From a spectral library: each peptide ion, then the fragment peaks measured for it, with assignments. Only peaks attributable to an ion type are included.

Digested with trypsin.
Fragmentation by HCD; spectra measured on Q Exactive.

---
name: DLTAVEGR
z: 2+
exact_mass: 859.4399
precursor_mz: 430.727
peak_mz: [143.118, 145.097, 155.082, 158.093, 171.113, 173.092, 175.119, 201.124, 215.114, 229.118, 232.141, 272.161, 286.140, 312.155, 330.166, 343.171, 344.158, 361.183, 383.193, 460.252, 531.288, 614.327, 632.337]
y: [6, 10, 2, 9, 4, 9, 16, 100, 5, 18, 28, 3, 2, 11, 3, 2, 3, 14, 4, 30, 30, 3, 45]
annotation: ["int AV-28", "int TA-28", "int TA-18", "y1-17", "int AV", "int TA", "y1", "a2", "y2-17", "b2", "y2", "int TAV", "int VEG", "b3-18", "b3", "y3-18", "y3-17", "y3", "b4-18", "y4", "y5", "y6-18", "y6"]
Conf.: 0.99

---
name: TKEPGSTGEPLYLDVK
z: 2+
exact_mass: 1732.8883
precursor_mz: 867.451
peak_mz: [129.102, 130.086, 136.076, 147.113, 155.082, 211.144, 212.139, 213.122, 228.170, 230.150, 240.134, 246.181, 258.144, 341.180, 359.193, 361.206, 392.181, 474.294, 602.318, 637.355, 688.360, 847.492, 1033.556, 1134.610, 1278.657, 1375.715]
y: [90, 14, 13, 27, 9, 7, 14, 11, 5, 74, 11, 45, 6, 23, 100, 11, 5, 14, 22, 13, 10, 61, 23, 14, 14, 56]
annotation: ["y1-18", "y1-17", "immonium Y", "y1", "int PG", "int PL", "b2-18", "b2-17", "y2-18", "b2", "int KE-18", "y2", "int KE", "b3-18", "b3", "y3", "int YLD", "y4", "y11-18^2", "y5", "y13^2", "y7", "y9", "y10", "y12", "y13"]
Conf.: 0.99